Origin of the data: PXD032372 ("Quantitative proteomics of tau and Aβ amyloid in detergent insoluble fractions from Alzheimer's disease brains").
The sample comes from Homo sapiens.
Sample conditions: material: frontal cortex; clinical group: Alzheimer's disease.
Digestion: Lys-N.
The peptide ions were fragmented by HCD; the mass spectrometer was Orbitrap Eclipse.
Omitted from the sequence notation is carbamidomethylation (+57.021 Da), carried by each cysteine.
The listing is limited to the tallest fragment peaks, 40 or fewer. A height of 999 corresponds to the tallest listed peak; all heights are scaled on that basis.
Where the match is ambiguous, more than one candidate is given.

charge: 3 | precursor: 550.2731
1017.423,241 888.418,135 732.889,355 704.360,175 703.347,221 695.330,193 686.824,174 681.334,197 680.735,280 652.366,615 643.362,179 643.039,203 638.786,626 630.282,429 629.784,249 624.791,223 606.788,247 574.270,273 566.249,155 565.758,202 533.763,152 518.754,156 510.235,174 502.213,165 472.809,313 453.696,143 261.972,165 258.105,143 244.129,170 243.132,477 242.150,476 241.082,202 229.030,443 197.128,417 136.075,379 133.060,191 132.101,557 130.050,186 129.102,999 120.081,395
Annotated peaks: 132.101 (y1 +L), 703.347 (y11 2+), 244.129 (b2 +KD), 502.213 (b4 +EE), 453.696 (b7 2+ +KM[Oxidation]E), 510.235 (b8 2+ +L), 574.270 (b9 2+ +Q), 638.786 (b10 2+ +E), 695.330 (b11 2+ +I), 242.150 (y2-H2O), 243.132 (y2-NH3), 565.758 (b9-NH3 2+), 629.784 (b10-H2O 2+), 630.282 (b10-NH3 2+), 686.824 (b11-NH3 2+)
Suggested sequence: KDEEKM[Oxidation]ELQEIQL (0.50); alternatively KDEEKM[Oxidation]EIQEIQL (0.50)
I/L variants: identical fragment masses.